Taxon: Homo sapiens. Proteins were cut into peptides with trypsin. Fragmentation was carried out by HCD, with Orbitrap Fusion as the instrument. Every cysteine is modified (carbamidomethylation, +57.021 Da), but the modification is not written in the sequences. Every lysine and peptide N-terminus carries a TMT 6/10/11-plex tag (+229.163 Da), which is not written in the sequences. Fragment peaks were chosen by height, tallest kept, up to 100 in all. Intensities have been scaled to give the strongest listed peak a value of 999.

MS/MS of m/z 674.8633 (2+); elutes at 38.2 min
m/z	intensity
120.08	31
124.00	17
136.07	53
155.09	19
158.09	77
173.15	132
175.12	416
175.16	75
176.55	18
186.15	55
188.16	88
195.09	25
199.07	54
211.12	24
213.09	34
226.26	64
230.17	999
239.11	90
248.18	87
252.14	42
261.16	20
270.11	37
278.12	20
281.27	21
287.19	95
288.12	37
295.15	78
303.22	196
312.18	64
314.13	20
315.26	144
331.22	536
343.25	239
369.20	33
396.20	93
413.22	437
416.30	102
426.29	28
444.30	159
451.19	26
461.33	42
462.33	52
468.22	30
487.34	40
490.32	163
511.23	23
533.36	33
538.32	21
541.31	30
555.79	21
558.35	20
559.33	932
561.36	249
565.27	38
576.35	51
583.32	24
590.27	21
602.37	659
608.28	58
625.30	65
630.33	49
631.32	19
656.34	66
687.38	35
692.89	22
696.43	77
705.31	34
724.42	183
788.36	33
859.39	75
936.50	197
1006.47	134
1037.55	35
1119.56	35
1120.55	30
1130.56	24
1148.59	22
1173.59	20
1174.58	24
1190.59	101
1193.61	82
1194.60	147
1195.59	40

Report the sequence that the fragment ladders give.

The precursor ion at m/z 674.8633 carries charge 2+, so its neutral mass is 1347.712 Da.

y ladder (C-terminus first), start = water + proton (19.018):
y1 175.12: +156.10 = R
y2 312.18: +137.06 = H
y3 413.22: +101.04 = T
y5 625.30: +212.08 = a gap (could be D + P, in either order)
y6 788.36: +163.06 = Y
y7 859.39: +71.03 = A
y8 1006.47: +147.08 = F
End of the y ladder to MH+: 342.25 = L/I with the terminal +229.16

The b series goes from the N-terminus, and its starting value is a proton (1.007):
b1 343.25: +342.24 = L/I with the terminal +229.16
b2 490.32: +147.07 = F
b3 561.36: +71.04 = A
b4 724.42: +163.06 = Y
b6 936.50: +212.08 = a gap (could be D + P, in either order)
b7 1037.55: +101.05 = T
From the end of the b ladder to the whole peptide (MH+, less water): 293.16 = a gap (could be H + R, in either order)

Result: LFAY<gap 212.08>THR, incomplete where a mass is shown. I and L are not distinguished.

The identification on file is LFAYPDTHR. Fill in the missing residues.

The gap of 212.08 is PD, calculated 212.080.
Total: 1347.714 Da calculated, 1347.712 Da from the precursor.

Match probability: 0.99
Peak assignments:
  120.08 imm F
  136.07 imm Y
  158.09 y1-17
  175.12 y1
  230.17 tag ion
  295.15 y2-17
  312.18 y2
  314.13 PDT internal
  315.26 a1
  343.25 b1
  396.20 y3-17
  413.22 y3
  451.19 PDTH internal
  462.33 a2
  490.32 b2
  511.23 y4-17
  533.36 a3
  561.36 b3
  608.28 y5-17
  625.30 y5
  696.43 a4
  724.42 b4
  788.36 y6
  859.39 y7
  936.50 b6
  1006.47 y8
  1037.55 b7